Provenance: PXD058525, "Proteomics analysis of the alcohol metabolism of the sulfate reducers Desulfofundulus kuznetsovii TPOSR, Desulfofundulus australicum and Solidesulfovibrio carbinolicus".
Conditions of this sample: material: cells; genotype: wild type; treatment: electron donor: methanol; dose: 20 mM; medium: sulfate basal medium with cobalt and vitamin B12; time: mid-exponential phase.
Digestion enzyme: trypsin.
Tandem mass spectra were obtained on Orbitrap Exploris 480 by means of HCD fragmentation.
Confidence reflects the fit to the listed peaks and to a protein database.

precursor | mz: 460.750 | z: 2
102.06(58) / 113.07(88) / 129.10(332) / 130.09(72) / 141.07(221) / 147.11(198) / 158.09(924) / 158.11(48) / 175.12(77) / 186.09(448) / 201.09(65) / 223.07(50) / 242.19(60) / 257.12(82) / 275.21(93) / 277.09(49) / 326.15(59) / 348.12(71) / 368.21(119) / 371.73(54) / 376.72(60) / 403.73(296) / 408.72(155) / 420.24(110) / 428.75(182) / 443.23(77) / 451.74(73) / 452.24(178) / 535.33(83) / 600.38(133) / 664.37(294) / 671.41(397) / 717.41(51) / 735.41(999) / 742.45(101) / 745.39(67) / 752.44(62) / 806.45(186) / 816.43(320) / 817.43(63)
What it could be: {"NAAEM(ox)LKK": "99%"}
Molecular formula: C38H69N11O13S
Intensity explained: 77%
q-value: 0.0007
Protein match: Branched-chain amino acid ABC transporter substrate-binding protein (C3Y92_15025, A0A4P6HST2)
Measured neutral mass: 919.485 Da
Peak annotations: Imm-E at 102.06 | y1-H2O at 129.10 | y1-NH3 at 130.09 | y1 at 147.11 | a2 at 158.09 | b2 at 186.09 | int(AE) at 201.09 | int(LK) at 242.19 | b3 at 257.12 | y2 at 275.21 | int(EM(ox)) at 277.09 | int(AEM(ox)) at 348.12 | y6^2 at 368.21 | y7-CH4SO^2 at 371.73 | y7^2 at 403.73 | p-H2O^2 at 451.74 | p-NH3^2 at 452.24 | y4 at 535.33 | y5-CH4SO at 600.38 | y5 at 664.37 | y6-CH4SO at 671.41 | y6-H2O at 717.41 | y6 at 735.41 | y7-CH4SO at 742.45 | y7 at 806.45